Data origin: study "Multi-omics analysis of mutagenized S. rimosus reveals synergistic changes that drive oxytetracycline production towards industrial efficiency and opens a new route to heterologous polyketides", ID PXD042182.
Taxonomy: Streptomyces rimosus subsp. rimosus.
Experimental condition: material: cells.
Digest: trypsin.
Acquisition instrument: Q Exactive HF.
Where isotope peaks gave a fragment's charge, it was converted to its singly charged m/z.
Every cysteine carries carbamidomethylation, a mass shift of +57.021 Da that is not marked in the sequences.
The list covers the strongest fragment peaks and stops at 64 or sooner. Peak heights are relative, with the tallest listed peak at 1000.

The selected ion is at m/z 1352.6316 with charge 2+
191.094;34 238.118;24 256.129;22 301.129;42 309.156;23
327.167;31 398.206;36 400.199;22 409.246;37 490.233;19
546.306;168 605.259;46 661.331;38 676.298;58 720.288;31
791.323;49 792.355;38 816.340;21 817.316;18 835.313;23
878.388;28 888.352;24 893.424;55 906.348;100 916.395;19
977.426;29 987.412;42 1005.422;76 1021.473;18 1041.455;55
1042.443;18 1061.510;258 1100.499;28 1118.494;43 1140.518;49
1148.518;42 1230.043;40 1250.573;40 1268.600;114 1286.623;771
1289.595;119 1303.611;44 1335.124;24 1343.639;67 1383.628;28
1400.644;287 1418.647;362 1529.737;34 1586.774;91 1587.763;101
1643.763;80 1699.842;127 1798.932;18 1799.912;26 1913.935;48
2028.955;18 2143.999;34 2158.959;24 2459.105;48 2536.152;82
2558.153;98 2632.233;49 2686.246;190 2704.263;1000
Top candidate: APGTAYDDDVLGKDPQPATMDHYVK
Estimated confidence: 99%
Molecular formula: C118H178N30O41S; Calculated monoisotopic mass: 2703.2486 Da; Mass error: +0.0 ppm; Explained intensity: 85%; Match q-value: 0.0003; Precursor neutral mass: 2703.249 Da; Residues the ladder does not order: A1-P2, G3-T4, P15-Q16, P17-A18
Assigned peaks:
191.094;34 [n/a] 238.118;24 [PGT-H2O internal] 256.129;22 [PGT internal] 301.129;42 [HY internal] 309.156;23 [b4-H2O]
327.167;31 [b4] 398.206;36 [b5] 400.199;22 [HYV internal] 409.246;37 [y3] 490.233;19 [PGTAY internal]
546.306;168 [y4] 605.259;46 [PGTAYD internal] 661.331;38 [y5] 676.298;58 [b7] 720.288;31 [n/a]
791.323;49 [b8] 792.355;38 [y6] 816.340;21 [n/a] 817.316;18 [n/a] 835.313;23 [n/a]
878.388;28 [n/a] 888.352;24 [b9-H2O] 893.424;55 [y7] 906.348;100 [b9] 916.395;19 [n/a]
977.426;29 [a10] 987.412;42 [b10-H2O] 1005.422;76 [b10] 1021.473;18 [n/a] 1041.455;55 [n/a]
1042.443;18 [n/a] 1061.510;258 [y9] 1100.499;28 [b11-H2O] 1118.494;43 [b11] 1140.518;49 [n/a]
1148.518;42 [b22²⁺] 1230.043;40 [b23²⁺] 1250.573;40 [n/a] 1268.600;114 [y23²⁺] 1286.623;771 [y11]
1289.595;119 [n/a] 1303.611;44 [b13] 1335.124;24 [n/a] 1343.639;67 [parent-H2O²⁺] 1383.628;28 [y12-H2O]
1400.644;287 [b14-H2O] 1418.647;362 [b14] 1529.737;34 [y13] 1586.774;91 [y14] 1587.763;101 [n/a]
1643.763;80 [b16] 1699.842;127 [y15] 1798.932;18 [y16] 1799.912;26 [n/a] 1913.935;48 [y17]
2028.955;18 [y18] 2143.999;34 [y19] 2158.959;24 [b21] 2459.105;48 [b23] 2536.152;82 [y23]
2558.153;98 [b24] 2632.233;49 [n/a] 2686.246;190 [n/a] 2704.263;1000 [parent]